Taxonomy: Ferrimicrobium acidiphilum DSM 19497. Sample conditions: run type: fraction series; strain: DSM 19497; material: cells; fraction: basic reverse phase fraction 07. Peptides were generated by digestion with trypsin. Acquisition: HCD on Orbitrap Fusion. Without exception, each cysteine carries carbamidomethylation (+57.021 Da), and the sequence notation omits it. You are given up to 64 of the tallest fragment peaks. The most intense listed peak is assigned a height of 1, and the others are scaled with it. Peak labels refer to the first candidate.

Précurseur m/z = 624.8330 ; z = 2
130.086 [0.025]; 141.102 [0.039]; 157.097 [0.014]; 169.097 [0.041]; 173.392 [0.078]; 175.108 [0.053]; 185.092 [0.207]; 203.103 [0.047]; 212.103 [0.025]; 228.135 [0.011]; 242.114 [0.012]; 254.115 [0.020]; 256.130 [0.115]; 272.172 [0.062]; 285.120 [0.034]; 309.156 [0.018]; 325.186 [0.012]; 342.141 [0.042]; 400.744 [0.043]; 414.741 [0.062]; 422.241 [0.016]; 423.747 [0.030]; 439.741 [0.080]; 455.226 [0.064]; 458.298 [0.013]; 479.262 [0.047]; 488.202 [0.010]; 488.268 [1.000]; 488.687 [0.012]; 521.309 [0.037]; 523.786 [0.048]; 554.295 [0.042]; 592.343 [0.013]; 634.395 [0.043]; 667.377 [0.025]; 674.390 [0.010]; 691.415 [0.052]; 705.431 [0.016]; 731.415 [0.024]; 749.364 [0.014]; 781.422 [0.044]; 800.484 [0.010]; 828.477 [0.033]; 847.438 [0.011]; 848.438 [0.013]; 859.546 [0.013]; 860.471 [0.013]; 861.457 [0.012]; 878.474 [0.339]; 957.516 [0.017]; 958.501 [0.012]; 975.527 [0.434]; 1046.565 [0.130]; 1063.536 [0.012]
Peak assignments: 141.102 AP-CO internal | 169.097 AP internal | 175.108 a2 | 185.092 b2-H2O | 203.103 b2 | 212.103 PN internal | 228.135 NL internal | 256.130 b3-H2O | 285.120 y2 | 309.156 PPN internal | 325.186 y6-H2O++ | 342.141 y3 | 422.241 PPNL internal | 439.741 y8++ | 455.226 y4 | 479.262 y9-H2O++ | 488.268 y9++ | 521.309 PPNLV internal | 523.786 y10++ | 554.295 y5 | 634.395 PPNLVL internal | 667.377 y6 | 781.422 y7 | 860.471 y8-H2O | 878.474 y8 | 957.516 y9-H2O | 958.501 y9-NH3 | 975.527 y9 | 1046.565 y10
Top candidate: TTAPPNLVLGHE
Posterior probability: 99%
PTMs: none
Elemental formula: C55H89N15O18
Calculated monoisotopic mass: 1247.6510 Da
Mass error: +0.4 ppm
Matched intensity: 83%
Bonds covered: 9 of 11
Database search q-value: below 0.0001
Organism: Ferrimicrobium acidiphilum
Observed mass: 1247.651 Da
Peptide ends: one end was not made by the enzyme